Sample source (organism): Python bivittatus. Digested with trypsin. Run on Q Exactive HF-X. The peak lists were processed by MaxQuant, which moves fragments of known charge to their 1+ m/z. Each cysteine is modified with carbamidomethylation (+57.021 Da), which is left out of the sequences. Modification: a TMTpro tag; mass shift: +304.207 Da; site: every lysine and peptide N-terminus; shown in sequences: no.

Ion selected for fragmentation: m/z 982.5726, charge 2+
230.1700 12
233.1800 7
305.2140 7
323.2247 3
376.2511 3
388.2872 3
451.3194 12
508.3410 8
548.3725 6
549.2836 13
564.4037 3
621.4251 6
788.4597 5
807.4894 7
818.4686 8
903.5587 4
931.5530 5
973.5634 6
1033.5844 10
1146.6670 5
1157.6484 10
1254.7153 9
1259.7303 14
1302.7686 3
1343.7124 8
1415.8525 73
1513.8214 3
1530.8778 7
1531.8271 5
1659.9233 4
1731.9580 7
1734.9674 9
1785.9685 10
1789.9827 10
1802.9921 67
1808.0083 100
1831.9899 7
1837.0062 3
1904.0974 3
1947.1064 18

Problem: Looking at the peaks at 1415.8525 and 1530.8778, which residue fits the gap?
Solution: The spacing comes out at 115.0253. That corresponds to aspartate (D), residue mass 115.0269.

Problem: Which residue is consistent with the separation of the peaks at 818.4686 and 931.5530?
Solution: The peaks are 113.0844 apart, matching leucine or isoleucine (L/I) with residue mass 113.0841.

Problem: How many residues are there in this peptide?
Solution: Its length is 12 residues.

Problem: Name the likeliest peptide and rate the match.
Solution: EDLRLPEGELGK
ID confidence: firm, 99%

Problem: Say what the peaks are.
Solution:
y1: 451.3194
y2: 508.3410
y3: 621.4251
y5: 807.4894
y7: 1033.5844
y8: 1146.6670
y9: 1302.7686
y10: 1415.8525
y11: 1530.8778
b2: 549.2836
b4: 818.4686
b5: 931.5530
b7: 1157.6484
b9: 1343.7124
b11: 1513.8214
a5: 903.5587
p-H2O++: 973.5634
intact tag: 305.2140

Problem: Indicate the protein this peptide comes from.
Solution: Eukaryotic translation initiation factor 5A (EIF5A, A0A9F2WG64), residues 110 to 121.

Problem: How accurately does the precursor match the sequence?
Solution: Theory gives m/z 982.5690; the error is then +3.6 ppm.